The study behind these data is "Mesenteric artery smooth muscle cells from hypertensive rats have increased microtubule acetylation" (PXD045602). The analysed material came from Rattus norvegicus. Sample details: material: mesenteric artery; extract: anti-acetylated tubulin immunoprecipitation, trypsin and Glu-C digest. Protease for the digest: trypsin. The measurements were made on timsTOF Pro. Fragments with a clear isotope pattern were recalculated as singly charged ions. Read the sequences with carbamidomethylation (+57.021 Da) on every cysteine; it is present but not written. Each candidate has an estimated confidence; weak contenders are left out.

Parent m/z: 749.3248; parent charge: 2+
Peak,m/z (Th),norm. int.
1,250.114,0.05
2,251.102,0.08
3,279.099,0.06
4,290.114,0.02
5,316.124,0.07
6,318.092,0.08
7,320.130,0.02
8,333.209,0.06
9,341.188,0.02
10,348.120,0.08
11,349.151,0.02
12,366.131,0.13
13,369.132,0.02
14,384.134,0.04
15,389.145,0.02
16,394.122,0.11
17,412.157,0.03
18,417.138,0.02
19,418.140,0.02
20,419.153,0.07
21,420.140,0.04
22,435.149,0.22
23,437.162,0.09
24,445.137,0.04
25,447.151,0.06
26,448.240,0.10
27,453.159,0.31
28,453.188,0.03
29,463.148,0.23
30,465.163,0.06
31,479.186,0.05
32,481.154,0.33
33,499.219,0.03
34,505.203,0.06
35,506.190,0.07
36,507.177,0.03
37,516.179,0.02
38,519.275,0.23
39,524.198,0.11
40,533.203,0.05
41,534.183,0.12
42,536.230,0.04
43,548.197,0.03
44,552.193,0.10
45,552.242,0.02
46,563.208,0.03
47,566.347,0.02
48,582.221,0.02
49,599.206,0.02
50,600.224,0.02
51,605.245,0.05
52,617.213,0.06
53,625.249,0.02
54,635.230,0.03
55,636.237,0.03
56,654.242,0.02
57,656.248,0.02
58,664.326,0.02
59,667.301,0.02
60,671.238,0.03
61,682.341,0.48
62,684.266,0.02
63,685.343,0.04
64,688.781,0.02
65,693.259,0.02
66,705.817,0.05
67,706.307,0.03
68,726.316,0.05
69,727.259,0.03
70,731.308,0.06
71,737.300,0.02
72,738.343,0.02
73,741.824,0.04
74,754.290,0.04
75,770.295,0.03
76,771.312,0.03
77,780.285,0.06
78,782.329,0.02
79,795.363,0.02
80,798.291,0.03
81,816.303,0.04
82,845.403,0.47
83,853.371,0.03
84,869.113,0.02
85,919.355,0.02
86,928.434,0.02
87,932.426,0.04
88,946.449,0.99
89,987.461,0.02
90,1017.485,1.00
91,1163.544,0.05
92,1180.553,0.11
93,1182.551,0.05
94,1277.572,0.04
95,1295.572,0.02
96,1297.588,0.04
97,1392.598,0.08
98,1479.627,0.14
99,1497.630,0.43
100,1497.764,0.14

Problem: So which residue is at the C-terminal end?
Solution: Residue: lysine (K).

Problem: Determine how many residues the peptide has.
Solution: It has 13 residues.

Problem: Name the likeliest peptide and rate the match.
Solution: {"SDN(+0.98)YATYYADSVK": "90%"}

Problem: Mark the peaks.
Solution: 1017.485 -> y_9, 946.449 -> y_8, 682.341 -> y_6, 845.403 -> y_7, 1497.630 -> prec, 481.154 -> b_4, 453.159 -> a_4, 519.275 -> y_5, 463.148 -> b_4-H2O, 534.183 -> b_5-H2O, 1180.553 -> y_10, 524.198 -> a_5, 394.122 -> int(DN(+0.98)Y), 552.193 -> b_5, 448.240 -> y_4, 318.092 -> b_3, 1392.598 -> y_12-H2O, 251.102 -> int(N(+0.98)Y-CO), 465.163 -> int(DN(+0.98)YA), 279.099 -> int(N(+0.98)Y), 333.209 -> y_3, 816.303 -> b_7, 1277.572 -> y_11-H2O, 798.291 -> b_7-H2O, 499.219 -> int(YATY), 635.230 -> b_6-H2O, 664.326 -> y_6-H2O, 1295.572 -> y_11, 928.434 -> y_8-H2O